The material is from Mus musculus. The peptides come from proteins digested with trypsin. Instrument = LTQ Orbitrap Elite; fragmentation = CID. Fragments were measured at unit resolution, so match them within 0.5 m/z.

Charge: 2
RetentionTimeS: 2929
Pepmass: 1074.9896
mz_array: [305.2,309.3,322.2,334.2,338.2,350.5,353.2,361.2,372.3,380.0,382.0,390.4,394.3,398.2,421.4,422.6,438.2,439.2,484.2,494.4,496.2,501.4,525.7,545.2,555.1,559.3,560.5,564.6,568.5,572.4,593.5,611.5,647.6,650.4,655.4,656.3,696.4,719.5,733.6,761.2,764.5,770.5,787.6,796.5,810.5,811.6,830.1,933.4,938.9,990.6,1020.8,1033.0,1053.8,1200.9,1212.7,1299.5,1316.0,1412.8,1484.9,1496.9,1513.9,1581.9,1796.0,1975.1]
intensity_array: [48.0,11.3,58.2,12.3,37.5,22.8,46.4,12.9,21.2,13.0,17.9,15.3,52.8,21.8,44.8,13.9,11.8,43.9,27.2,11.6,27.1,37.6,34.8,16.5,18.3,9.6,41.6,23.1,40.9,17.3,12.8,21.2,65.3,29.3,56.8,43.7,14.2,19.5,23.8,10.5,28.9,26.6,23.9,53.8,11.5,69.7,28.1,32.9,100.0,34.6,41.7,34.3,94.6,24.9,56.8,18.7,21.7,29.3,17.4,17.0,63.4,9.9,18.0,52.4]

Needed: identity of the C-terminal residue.
Arginine (R)

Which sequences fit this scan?
DGVTQAM[Oxidation]DDFDKNQFVFR
Conf.: 99%
Lower-ranked matches: none

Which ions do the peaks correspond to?
y7 938.9 | y8 1053.8 | y2 322.2 | b17 1975.1 | y3 421.4 | y4 568.5 | b5 501.4 | y11-H2O 1412.8 | b5-NH3 484.2 | y9 1200.9 | y10 1316.0 | b7 719.5 | b6 572.4 | y5 696.4 | y6 810.5 | b14 1581.9